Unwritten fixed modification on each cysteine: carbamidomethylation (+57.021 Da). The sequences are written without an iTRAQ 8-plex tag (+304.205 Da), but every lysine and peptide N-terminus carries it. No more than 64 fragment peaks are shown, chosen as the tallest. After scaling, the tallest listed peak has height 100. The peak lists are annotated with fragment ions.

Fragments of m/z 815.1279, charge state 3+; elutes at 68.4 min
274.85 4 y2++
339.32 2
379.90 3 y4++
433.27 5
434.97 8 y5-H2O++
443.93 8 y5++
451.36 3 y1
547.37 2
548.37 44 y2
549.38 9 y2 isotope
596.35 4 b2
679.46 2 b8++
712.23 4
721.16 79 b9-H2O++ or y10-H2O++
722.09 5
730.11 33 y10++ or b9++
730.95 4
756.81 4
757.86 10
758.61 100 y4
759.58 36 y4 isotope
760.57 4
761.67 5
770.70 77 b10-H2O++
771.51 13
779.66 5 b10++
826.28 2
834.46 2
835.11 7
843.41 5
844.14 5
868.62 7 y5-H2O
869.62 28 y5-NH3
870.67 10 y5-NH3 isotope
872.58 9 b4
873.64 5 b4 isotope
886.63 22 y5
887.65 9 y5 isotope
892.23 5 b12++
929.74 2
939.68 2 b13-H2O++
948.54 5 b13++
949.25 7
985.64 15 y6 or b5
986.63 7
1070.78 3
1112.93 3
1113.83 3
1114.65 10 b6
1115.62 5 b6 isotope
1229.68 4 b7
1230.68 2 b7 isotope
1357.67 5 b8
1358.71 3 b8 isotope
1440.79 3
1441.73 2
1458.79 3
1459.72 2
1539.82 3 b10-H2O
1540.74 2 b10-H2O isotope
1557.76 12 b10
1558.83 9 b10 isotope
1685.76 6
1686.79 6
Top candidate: QYYLLEDQTVQPLPK
Match confidence: firm, 99%
PTMs: only the fixed ones
Theoretical neutral mass: 2442.3620 Da
Bond coverage: 10 of 14

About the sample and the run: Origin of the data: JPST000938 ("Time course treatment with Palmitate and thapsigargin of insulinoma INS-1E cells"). This one is from Rattus rattus. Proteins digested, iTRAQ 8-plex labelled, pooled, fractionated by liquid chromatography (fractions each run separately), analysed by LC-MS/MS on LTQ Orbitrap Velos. The sample: material: INS-1E insulinoma cells; strain: INS-1E. Digestion was done with trypsin. Fragmentation: CID; instrument: LTQ Orbitrap Velos. Fragment m/z values are accurate only to about 0.5.